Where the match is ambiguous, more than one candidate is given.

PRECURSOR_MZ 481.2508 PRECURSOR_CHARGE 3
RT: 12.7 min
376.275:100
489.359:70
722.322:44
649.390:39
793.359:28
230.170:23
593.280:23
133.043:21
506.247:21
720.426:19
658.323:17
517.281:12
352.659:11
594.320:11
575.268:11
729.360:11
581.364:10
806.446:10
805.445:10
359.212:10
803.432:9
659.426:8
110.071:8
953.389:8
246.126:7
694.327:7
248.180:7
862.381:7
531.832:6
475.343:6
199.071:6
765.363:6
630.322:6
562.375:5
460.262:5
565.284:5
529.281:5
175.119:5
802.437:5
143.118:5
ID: (tmt)-EM(ox)SEAC(cam)LK(tmt) (99%)
Modified residues: a TMT 6/10/11-plex tag on the N-terminus, oxidation on M2, carbamidomethylation on C6 and a TMT 6/10/11-plex tag on K8 | Formula: C54[13C]8H106N12[15N]2O20S2 | Error: -3.6 ppm | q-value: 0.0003 | Source protein: Pyruvate kinase (CTHT_0017880, G0S2N6) | Observed mass: 1440.731 Da
Peak assignments: 133.043 is immonium C(cam) | 230.170 is cleaved tag | 359.212 is b1 | 376.275 is y1 | 489.359 is y2 | 506.247 is b2 | 529.281 is b3-CH4SO | 565.284 is a3 | 575.268 is b3-H2O | 593.280 is b3 | 649.390 is y3 | 658.323 is b4-CH4SO | 694.327 is a4 | 720.426 is y4 | 722.322 is b4 | 729.360 is b5-CH4SO | 765.363 is a5 | 793.359 is b5 | 953.389 is b6

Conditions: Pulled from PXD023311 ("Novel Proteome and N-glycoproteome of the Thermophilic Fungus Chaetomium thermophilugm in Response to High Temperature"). Sample organism: Thermochaetoides thermophila. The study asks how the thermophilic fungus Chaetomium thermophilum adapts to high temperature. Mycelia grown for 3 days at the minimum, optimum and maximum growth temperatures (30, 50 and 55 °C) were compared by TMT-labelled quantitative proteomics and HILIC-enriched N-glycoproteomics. Experimental condition: strain: CGMCC 3.17990; material: mycelium; medium: CCM medium; time: 3 days growth; temperature: 30, 50 and 55 °C mixed in one TMT set; fraction: 11. Digest: trypsin. Fragmentation: HCD; instrument: Q Exactive Plus.